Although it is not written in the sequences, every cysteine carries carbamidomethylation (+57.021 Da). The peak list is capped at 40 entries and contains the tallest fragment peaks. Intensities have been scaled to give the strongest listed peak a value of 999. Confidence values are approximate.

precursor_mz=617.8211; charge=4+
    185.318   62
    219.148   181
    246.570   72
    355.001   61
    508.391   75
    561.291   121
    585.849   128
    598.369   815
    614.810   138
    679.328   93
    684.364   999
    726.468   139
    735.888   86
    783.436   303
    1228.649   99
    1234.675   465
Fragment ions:
y_5+	598.369
y_6+ +K	726.468
y_10++	614.810
y_11++ +E	679.328
y_12++ +L	735.888
b_6+	684.364
b_7+ +V	783.436
Candidates, best first: {"IRLDGEVTNLEEEDEKPKTPR": "probable"}
Modifications: none
Elemental formula: C104H174N30O39
Calculated monoisotopic mass: 2467.2554 Da
Mass error: -0.1 ppm
Intensity explained: 67%
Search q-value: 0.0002

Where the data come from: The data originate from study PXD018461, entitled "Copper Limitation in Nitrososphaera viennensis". Organism: Nitrososphaera viennensis EN76. Sample conditions: strain: EN76; material: cells; treatment: copper limitation (TETA chelator); time: 13 days; extract: TRIzol protein extract. The digesting enzyme was trypsin. Spectra from Q Exactive Plus. Where isotope peaks gave a fragment's charge, it was converted to its singly charged m/z.